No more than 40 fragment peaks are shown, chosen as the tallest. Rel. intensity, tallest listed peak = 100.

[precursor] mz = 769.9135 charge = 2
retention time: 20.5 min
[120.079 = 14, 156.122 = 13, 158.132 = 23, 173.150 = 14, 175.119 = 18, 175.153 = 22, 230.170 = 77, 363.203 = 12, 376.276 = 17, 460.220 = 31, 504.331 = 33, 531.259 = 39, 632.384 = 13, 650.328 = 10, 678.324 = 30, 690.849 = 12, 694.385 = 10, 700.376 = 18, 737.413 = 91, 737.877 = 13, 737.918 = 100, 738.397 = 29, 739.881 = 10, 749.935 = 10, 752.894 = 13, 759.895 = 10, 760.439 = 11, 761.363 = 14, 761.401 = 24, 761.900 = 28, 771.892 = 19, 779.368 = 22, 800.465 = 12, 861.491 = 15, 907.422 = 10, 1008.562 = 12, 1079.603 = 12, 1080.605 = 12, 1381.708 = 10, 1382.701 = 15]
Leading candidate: [TMT6plex]-DDAFTQQQK[TMT6plex]
Posterior probability: 99%
PTMs: a TMT 6/10/11-plex tag on the N-terminus and a TMT 6/10/11-plex tag on K9; Matched intensity: 47%; Bonds covered: 7 of 8; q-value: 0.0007; Precursor neutral mass: 1537.812 Da
Fragment assignments:
[120.079 = 14 imm. F, 156.122 = 13 unassigned, 158.132 = 23 unassigned, 173.150 = 14 unassigned, 175.119 = 18 unassigned, 175.153 = 22 unassigned, 230.170 = 77 whole tag, 363.203 = 12 unassigned, 376.276 = 17 y1, 460.220 = 31 b2, 504.331 = 33 y2, 531.259 = 39 b3, 632.384 = 13 y3, 650.328 = 10 a4, 678.324 = 30 b4, 690.849 = 12 unassigned, 694.385 = 10 unassigned, 700.376 = 18 unassigned, 737.413 = 91 unassigned, 737.877 = 13 unassigned, 737.918 = 100 unassigned, 738.397 = 29 unassigned, 739.881 = 10 unassigned, 749.935 = 10 unassigned, 752.894 = 13 unassigned, 759.895 = 10 unassigned, 760.439 = 11 y4, 761.363 = 14 b5-H2O, 761.401 = 24 p-NH3^2+, 761.900 = 28 p-NH3^2+ isotope, 771.892 = 19 unassigned, 779.368 = 22 b5, 800.465 = 12 unassigned, 861.491 = 15 y5, 907.422 = 10 b6, 1008.562 = 12 y6, 1079.603 = 12 y7, 1080.605 = 12 y7 isotope, 1381.708 = 10 unassigned, 1382.701 = 15 unassigned]

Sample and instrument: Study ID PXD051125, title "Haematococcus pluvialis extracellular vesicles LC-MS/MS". The sample: organism: Haematococcus pluvialis; material: extracellular vesicles from culture medium; treatment: high light (350 µmol/m2/s) and sodium acetate (45 mM) stress; extract: exosome protein extraction kit, tryptic peptides; method: TMT labelling, HPLC fractionation, LC-MS/MS. The proteins were cleaved with trypsin.